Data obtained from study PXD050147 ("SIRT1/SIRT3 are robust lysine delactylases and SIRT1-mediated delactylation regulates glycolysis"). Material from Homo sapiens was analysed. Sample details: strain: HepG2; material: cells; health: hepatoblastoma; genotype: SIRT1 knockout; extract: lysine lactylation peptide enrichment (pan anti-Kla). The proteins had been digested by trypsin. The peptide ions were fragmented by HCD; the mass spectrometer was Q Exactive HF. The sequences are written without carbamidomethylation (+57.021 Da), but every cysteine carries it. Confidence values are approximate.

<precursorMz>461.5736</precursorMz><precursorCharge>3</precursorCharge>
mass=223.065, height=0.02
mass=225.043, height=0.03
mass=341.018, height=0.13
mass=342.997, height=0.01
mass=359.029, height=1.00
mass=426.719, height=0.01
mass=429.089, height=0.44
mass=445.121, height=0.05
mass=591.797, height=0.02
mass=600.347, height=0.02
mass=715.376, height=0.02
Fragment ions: {"y5": 600.347, "y6": 715.376, "y7²⁺": 426.719, "y11²⁺": 591.797}
Interpretation: K(lac)GSVSHDTVQPR - 0.40
Measured neutral mass: 1381.699 Da